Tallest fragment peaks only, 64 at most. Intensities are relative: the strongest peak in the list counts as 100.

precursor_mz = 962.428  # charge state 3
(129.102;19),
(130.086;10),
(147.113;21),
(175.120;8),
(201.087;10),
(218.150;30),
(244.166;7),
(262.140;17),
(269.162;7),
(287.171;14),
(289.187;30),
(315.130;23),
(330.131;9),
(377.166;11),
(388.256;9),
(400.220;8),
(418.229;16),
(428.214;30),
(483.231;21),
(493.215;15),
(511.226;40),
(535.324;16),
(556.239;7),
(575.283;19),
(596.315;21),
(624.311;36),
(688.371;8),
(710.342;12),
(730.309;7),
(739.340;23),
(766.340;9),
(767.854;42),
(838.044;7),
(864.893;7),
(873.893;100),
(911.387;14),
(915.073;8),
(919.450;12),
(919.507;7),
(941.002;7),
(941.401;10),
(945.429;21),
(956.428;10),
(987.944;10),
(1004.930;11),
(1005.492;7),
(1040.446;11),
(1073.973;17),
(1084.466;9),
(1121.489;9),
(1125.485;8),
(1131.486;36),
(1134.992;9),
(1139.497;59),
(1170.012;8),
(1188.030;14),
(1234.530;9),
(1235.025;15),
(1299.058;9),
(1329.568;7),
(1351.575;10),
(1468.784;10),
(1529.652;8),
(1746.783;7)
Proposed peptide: AASGSHLN[Deamidated]GDLDPDDREEGAASTAEEAAK [very strong, 99%]
PTMs: deamidation on N8 | Chemical formula: C115H181N35O52 | Calculated mass: 2884.2595 Da | Explained intensity: 71% | Cleavages seen: 16 of 28 | Protein match: Methionine aminopeptidase 2 (METAP2, P50579) | Residues: 8-36 | Species: Homo sapiens | Neutral mass: 2884.262 Da | Order taken from the database: S3-H6, G9-D10, L11-D12, P13-D14, R16-E18, G19-A20, S22-A24
Assigned peaks: 129.102 is y1-H2O | 130.086 is y1-NH3 | 147.113 is y1 | 201.087 is internal AE | 218.150 is y2 | 289.187 is y3 | 330.131 is internal AEE | 400.220 is y4-H2O | 418.229 is y4 | 483.231 is a6 | 493.215 is b6-H2O | 511.226 is b6 | 596.315 is a7 | 624.311 is b7 | 710.342 is y14++ | 739.340 is b8 | 767.854 is y15++ | 864.893 is y17-H2O++ | 873.893 is y17++ | 911.387 is b10 | 915.073 is y27+++ | 956.428 is precursor-H2O+++ | 987.944 is y19++ | 1004.930 is b20++ | 1005.492 is y11 | 1040.446 is b21++ | 1073.973 is y21++ | 1121.489 is b12-H2O | 1125.485 is b23-H2O++ | 1131.486 is y22++ | 1139.497 is b12 | 1170.012 is b24++ | 1188.030 is y23++ | 1234.530 is b25++ | 1235.025 is b25++ isotope | 1299.058 is b26++ | 1351.575 is b14 | 1746.783 is y17

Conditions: Source species: Homo sapiens. Experimental condition: clinical group: histologically normal; time: adult; material: CD4+ T cells; extract: basic reversed-phase peptide fractionation; method: basic reversed-phase fractionation, LTQ Orbitrap Elite; fraction: 02. The spectra were recorded with HCD fragmentation.